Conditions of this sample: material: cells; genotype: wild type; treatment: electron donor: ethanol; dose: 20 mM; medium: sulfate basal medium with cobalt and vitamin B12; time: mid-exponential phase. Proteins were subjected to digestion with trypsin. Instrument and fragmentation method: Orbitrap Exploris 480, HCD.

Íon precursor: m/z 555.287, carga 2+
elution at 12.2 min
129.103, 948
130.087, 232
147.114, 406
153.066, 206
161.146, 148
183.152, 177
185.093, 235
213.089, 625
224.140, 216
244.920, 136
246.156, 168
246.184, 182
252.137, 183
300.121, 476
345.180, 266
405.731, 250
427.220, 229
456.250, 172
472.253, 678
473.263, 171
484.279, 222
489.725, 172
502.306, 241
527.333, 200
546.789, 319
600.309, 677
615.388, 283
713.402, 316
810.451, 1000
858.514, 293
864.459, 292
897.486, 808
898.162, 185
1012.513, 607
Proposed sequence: PDSPIQPEAR 0.99
Theoretical neutral mass: 1108.5513 Da
Backbone bonds with an ion: 7 of 9
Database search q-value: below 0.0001
From protein: Uncharacterized protein (C3Y92_05220, A0A4P6HJN2)
Protein positions: 2-11
Residues whose order the peaks leave open: P7-E8, A9-R10
Ion assignments:
129.103, 948 (unknown)
130.087, 232 (unknown)
147.114, 406 (unknown)
153.066, 206 (unknown)
161.146, 148 (unknown)
183.152, 177 (unknown)
185.093, 235 (a2)
213.089, 625 (b2)
224.140, 216 (unknown)
244.920, 136 (unknown)
246.156, 168 (y2)
246.184, 182 (unknown)
252.137, 183 (unknown)
300.121, 476 (b3)
345.180, 266 (unknown)
405.731, 250 (y7^2)
427.220, 229 (unknown)
456.250, 172 (unknown)
472.253, 678 (y4)
473.263, 171 (unknown)
484.279, 222 (unknown)
489.725, 172 (unknown)
502.306, 241 (unknown)
527.333, 200 (unknown)
546.789, 319 (unknown)
600.309, 677 (y5)
615.388, 283 (unknown)
713.402, 316 (y6)
810.451, 1000 (y7)
858.514, 293 (unknown)
864.459, 292 (unknown)
897.486, 808 (y8)
898.162, 185 (unknown)
1012.513, 607 (y9)